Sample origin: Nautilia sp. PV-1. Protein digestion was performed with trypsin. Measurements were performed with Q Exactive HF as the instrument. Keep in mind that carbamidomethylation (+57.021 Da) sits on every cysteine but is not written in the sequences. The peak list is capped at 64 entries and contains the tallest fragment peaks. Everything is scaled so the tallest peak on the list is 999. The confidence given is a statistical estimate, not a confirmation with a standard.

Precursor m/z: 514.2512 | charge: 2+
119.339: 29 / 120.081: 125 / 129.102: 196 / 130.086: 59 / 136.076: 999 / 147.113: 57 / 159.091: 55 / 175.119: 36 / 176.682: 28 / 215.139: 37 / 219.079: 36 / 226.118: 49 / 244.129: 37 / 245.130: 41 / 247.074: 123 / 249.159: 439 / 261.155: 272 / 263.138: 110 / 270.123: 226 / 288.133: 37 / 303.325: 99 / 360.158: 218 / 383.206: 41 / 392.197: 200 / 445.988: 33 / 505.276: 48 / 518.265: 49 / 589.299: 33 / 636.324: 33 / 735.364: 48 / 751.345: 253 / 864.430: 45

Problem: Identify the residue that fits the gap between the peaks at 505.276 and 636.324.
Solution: The spacing comes out at 131.048. That corresponds to methionine (M), residue mass 131.040.

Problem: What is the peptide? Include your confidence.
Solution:
* YLDMIMNK | 99%

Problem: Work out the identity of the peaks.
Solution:
y1: 147.11
y2: 261.16
y3: 392.20
y4: 505.28
y5: 636.32
y6: 751.35
y7: 864.43
y1-H2O: 129.10
y1-NH3: 130.09
y2-NH3: 244.13
a2: 249.16
int DM-CO: 219.08
int MI: 245.13
int DM: 247.07
int LDM: 360.16
imm Y: 136.08

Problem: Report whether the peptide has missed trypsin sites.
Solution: No.

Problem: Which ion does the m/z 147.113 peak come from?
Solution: Peak at m/z 147.113, assigned y1: the last residue (K), charge 1+.